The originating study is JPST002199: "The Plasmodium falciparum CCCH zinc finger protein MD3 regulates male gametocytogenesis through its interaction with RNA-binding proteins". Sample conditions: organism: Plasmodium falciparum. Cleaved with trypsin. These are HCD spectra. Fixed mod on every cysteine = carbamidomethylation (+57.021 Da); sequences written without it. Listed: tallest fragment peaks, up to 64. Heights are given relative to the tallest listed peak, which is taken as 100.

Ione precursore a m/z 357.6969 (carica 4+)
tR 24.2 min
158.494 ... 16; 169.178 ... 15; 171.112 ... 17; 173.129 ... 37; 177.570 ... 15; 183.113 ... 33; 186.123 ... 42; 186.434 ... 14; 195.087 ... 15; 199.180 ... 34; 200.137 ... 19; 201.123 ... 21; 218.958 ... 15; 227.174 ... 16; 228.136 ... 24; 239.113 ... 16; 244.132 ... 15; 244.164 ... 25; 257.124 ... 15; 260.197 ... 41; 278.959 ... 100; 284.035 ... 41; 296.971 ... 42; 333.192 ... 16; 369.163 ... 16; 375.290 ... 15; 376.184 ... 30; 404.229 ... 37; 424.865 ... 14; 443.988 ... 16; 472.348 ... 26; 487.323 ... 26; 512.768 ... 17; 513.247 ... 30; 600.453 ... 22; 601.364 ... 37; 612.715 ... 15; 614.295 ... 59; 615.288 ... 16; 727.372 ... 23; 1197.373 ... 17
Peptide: AGKFPSLITHNDK
Conf.: high
Lower-ranked matches: none found
Chemical formula: C64H102N18O19
Calculated mass: 1426.7569 Da
Mass error: +1.1 ppm
Neutral mass: 1426.758 Da
Order not fixed by the main ion series: A1-F4, P5-L7, N11-K13
Identified fragments:
* 244.13 = y2-H2O
* 257.12 = y4++
* 333.19 = internal-GKF
* 376.18 = y3
* 404.23 = b4
* 512.77 = y9++
* 513.25 = y4
* 614.30 = y5
* 727.37 = y6